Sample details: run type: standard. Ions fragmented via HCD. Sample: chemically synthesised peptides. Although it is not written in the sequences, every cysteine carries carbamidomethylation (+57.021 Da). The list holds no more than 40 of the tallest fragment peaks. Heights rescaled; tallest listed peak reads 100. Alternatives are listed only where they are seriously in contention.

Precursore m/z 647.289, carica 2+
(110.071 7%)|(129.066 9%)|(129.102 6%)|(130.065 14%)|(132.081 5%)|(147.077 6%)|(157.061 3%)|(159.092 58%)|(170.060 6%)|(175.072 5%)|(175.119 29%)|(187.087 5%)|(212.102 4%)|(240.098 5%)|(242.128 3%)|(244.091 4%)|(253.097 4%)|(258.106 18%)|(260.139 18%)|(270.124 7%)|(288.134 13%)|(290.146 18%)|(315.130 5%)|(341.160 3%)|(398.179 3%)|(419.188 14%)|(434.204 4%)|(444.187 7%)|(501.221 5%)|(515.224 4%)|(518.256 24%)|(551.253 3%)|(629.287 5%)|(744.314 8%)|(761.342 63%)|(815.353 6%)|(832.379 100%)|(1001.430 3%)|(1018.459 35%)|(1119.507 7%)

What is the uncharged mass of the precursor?
1292.563 Da, the result of (m/z minus 1.00728) times 2.

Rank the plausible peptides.
SSTWANEVEDR (99%)

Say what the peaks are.
* 832.379 = y7+
* 761.342 = y6+
* 159.092 = Imm-W
* 1018.459 = y8+
* 175.119 = y1+
* 518.256 = y4+
* 260.139 = int(TW-CO)
* 258.106 = b3-H2O+
* 290.146 = y2+
* 419.188 = y3+
* 288.134 = int(TW)
* 744.314 = y6-NH3+
* 1119.507 = y9+
* 444.187 = b4-H2O+
* 270.124 = int(TW-H2O)
* 147.077 = a2+
* 815.353 = y7-NH3+
* 629.287 = y5-H2O+
* 175.072 = b2+
* 315.130 = int(ANE)
* 515.224 = b5-H2O+
* 244.091 = int(NE)
* 551.253 = y9-H2O++
* 157.061 = b2-H2O+
* 1001.430 = y8-NH3+